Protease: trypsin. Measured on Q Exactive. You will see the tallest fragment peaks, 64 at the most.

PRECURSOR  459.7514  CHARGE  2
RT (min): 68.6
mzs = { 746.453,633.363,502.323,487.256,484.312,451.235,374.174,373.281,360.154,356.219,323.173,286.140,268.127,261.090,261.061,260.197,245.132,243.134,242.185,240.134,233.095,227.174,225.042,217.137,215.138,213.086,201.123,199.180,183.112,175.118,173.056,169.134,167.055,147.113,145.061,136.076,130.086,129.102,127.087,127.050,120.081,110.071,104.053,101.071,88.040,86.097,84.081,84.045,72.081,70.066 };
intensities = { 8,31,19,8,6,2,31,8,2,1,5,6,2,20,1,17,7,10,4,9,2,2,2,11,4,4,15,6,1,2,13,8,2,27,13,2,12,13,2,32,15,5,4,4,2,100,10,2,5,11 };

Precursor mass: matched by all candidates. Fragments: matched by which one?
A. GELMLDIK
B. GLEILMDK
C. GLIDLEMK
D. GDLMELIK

D. The number of matched b and y ions is 2 for A, 1 for B, 1 for C and 8 for D.

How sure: 99%
Labelled peaks: y1 = 147.113 | y2 = 260.197 | y3 = 373.281 | y4 = 502.323 | y5 = 633.363 | y6 = 746.453 | b2 = 173.056 | b3 = 286.140 | y1-18 = 129.102 | y1-17 = 130.086 | y2-18 = 242.185 | y4-18 = 484.312 | b3-18 = 268.127 | a2 = 145.061 | prec-17^2 = 451.235 | internal LI-28 = 199.180 | internal EL-28 = 215.138 | internal LM-28 = 217.137 | internal LI = 227.174 | internal ME-28 = 233.095 | internal EL = 243.134 | internal LM = 245.132 | internal ME = 261.090 | internal ELI = 356.219 | internal LME = 374.174 | internal LMEL = 487.256 | immonium E-18 = 84.045 | immonium K-17 = 84.081 | immonium L/I = 86.097 | immonium D = 88.040 | immonium M = 104.053